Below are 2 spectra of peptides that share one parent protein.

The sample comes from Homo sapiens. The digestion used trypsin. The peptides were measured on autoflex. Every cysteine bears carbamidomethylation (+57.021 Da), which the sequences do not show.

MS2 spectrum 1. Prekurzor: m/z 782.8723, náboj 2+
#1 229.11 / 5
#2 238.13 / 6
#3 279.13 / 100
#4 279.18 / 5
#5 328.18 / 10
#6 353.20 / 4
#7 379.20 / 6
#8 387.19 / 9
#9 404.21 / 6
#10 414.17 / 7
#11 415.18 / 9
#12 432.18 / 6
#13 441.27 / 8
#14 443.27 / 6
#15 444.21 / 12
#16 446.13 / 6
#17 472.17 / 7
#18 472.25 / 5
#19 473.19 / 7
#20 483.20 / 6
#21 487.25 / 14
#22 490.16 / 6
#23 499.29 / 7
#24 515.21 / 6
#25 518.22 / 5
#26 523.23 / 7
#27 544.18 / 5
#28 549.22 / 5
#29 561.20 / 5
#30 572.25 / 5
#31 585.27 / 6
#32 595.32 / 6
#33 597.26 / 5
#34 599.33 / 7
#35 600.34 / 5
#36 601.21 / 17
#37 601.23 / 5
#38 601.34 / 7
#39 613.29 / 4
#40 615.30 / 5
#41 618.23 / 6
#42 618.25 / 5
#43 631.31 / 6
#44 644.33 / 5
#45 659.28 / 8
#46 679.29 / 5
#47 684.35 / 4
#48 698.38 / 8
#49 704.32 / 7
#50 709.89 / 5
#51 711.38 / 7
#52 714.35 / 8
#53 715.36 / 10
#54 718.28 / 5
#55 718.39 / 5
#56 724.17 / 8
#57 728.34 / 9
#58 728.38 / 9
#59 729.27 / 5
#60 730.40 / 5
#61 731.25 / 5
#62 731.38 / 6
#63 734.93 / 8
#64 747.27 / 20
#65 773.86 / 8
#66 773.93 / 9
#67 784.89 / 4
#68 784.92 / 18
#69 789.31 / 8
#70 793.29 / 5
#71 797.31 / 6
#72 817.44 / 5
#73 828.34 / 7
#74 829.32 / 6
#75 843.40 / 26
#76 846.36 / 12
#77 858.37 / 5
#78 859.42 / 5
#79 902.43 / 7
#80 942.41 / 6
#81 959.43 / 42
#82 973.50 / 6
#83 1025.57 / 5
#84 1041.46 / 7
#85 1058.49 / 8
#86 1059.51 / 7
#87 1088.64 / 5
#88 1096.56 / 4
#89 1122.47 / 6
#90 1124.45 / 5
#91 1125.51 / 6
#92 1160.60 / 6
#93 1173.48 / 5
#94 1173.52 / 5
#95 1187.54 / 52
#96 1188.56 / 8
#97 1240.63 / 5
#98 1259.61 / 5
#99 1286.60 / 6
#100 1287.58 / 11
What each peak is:
mz,ion
229.11,b2
279.13,y2
328.18,b3
441.27,b4
599.33,b6
704.32,y6-H2O
714.35,b7
773.86,precursor-H2O^2
843.40,b8
1041.46,b10-NH3
1058.49,b10
1124.45,y10
1187.54,b11
1286.60,b12
Candidates, best first:
  VEVIGTDESQEVPY (99%)

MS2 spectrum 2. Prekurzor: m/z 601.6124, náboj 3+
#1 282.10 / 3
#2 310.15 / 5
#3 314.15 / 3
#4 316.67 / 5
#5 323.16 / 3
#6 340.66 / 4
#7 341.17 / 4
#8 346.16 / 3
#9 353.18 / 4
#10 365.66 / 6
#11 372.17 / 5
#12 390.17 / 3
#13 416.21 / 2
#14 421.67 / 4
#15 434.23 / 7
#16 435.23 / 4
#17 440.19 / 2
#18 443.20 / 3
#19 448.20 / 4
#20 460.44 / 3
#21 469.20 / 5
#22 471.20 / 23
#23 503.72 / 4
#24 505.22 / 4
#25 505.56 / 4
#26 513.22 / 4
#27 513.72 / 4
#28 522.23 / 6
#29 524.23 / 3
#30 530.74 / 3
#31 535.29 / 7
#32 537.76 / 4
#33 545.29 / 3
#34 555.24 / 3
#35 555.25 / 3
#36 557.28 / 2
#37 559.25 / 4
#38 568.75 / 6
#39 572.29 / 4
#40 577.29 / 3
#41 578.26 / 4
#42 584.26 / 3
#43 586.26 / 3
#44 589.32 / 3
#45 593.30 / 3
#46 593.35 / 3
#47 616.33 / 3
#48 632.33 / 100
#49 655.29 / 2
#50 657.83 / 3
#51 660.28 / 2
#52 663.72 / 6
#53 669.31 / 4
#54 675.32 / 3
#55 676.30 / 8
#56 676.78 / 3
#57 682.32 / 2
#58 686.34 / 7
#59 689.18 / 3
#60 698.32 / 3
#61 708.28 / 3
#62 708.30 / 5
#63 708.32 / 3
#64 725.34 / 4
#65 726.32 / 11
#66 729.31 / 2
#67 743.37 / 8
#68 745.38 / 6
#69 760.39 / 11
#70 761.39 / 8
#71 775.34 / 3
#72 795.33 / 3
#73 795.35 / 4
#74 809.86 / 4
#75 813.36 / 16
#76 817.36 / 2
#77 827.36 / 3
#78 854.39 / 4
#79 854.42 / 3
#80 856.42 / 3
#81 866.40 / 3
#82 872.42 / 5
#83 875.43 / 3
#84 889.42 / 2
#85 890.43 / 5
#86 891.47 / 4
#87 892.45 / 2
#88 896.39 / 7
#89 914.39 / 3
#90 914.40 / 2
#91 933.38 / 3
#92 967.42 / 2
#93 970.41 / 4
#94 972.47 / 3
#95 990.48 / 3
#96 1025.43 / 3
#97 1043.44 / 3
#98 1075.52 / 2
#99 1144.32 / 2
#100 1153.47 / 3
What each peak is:
mz,ion
316.67,y6^2
434.23,y4
443.20,a4
471.20,b4
513.22,b10-H2O^2
522.23,b10^2
530.74,y10-NH3^2
535.29,y5
586.26,b11^2
632.33,y6
655.29,b6
657.83,y13-H2O^2
676.30,b13-H2O^2
708.32,b7-H2O
726.32,b7
743.37,y7-NH3
760.39,y7
795.35,b8-H2O
813.36,b8
872.42,y8-NH3
896.39,b9-H2O
914.40,b9
972.47,y9-H2O
990.48,y9
1025.43,b10-H2O
1043.44,b10
Candidates, best first:
  TTHMPSASTEQPTATSR (99%)

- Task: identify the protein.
  Mucin-5AC (MUC5AC, P98088).